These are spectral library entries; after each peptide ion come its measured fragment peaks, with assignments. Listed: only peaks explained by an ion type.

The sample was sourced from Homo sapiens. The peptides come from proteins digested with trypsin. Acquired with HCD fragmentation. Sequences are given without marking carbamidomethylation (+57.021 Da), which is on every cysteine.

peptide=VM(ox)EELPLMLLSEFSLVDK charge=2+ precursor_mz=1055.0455
102.055/4 <imm E>
120.081/8 <imm F>
129.103/6 <y1-H2O>
183.149/7 <LP-CO internal>
211.145/8 <LP internal>
213.161/4 <LV internal>
243.135/6 <EL internal>
247.112/43 <b2>
262.140/6 <y2>
277.085/21 <M(ox)E internal>
342.184/8 <PLM internal>
354.168/6 <EEL-H2O internal>
372.176/9 <EEL internal>
376.155/27 <b3>
406.129/27 <M(ox)EE internal>
455.270/5 <LPLM internal>
477.202/8 <a4>
487.187/5 <b4-H2O>
505.198/51 <b4>
519.213/20 <M(ox)EEL internal>
561.327/11 <y5>
568.355/7 <PLMLL internal>
590.285/18 <a5>
618.283/18 <b5>
708.395/11 <y6>
924.469/19 <y8>
1037.557/33 <y9>
1150.636/23 <y10>
1281.677/10 <y11>
1491.820/100 <y13>
1604.892/8 <y14>
1862.986/8 <y16>
Confidence: 99%